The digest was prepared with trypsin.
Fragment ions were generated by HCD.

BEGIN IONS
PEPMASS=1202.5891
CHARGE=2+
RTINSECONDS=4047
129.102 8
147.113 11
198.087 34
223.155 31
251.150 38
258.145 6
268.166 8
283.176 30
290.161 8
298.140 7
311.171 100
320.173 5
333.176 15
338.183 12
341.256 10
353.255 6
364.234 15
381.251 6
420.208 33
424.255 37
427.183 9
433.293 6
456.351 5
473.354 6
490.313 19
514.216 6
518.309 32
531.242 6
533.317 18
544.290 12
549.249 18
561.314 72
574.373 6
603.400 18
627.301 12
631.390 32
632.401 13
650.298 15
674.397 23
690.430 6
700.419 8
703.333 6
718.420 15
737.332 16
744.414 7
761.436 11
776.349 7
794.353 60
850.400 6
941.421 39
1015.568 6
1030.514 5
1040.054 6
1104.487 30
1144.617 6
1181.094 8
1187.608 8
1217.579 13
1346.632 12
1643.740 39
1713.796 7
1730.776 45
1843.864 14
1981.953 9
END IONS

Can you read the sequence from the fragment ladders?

The precursor m/z of 1202.5891 at charge 2+ translates to a neutral mass of 2403.164 Da.

Starting from water plus a proton (19.018), the y series reads from the C-terminus:
y1 147.113: +128.095 = K
y(n) 333.176: +186.063 = a gap that fits W, or A + D, or E + G (order open)
y(n) 420.208: +87.032 = S
y(n) 549.249: +129.041 = E
y(n) 650.298: +101.049 = T
y(n) 737.332: +87.034 = S
y(n) 794.353: +57.021 = G
y(n) 941.421: +147.068 = F
y(n) 1104.487: +163.066 = Y
y(n) 1217.579: +113.092 = L/I
y(n) 1643.740: +426.161 = a gap that this step does not resolve
y(n) 1730.776: +87.036 = S
y(n) 1843.864: +113.088 = L/I
The last y ion falls 560.31 short of MH+, which corresponds to a gap that this step does not resolve

From a start of one proton (1.007), the b ions read from the N-terminal end:
b(n) 198.087: +197.080 = a gap that this step does not resolve
b(n) 311.171: +113.084 = L/I
b(n) 424.255: +113.084 = L/I
b(n) 561.314: +137.059 = H
b(n) 674.397: +113.083 = L/I
b(n) 761.436: +87.039 = S
b(n) 1187.608: +426.172 = a gap that this step does not resolve

Putting the steps together: [gap 197.080]LLHLS[gap 426.172]LYFGSTES[gap 186.063]K. This is not a full sequence. L = Leu or Ile.

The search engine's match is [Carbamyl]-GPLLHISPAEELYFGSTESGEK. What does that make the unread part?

[Carbamyl]-GP accounts for the 197.080 gap (calc. 197.080).
PAEE accounts for the 426.172 gap (calc. 426.175).
GE accounts for the 186.063 gap (calc. 186.064).
The peptide's calculated mass is 2403.159 Da.

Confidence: 99%
Ions assigned:
- b3, 311.171
- b5, 561.314
- y8, 794.353
- y16, 1730.776
- y9, 941.421
- y15, 1643.740
- internal LH, 251.150
- b4, 424.255
- b2, 198.087
- y4, 420.208
- internal LH-CO, 223.155
- a3, 283.176
- y10, 1104.487
- b6, 674.397
- a5, 533.317
- y5, 549.249
- y7, 737.332
- y6, 650.298
- internal LLH, 364.234
- y3, 333.176
- y17, 1843.864
- y11, 1217.579
- internal HIS, 338.183
- y1, 147.113
- b7, 761.436
- internal PAEE, 427.183
- y1-H2O, 129.102
- b11, 1187.608
- y8-H2O, 776.349
- internal PAE, 298.140
- internal PLLHI, 574.373
- y2-H2O, 258.145
- internal PAEELY, 703.333
- y5-H2O, 531.242
- internal HIS-H2O, 320.173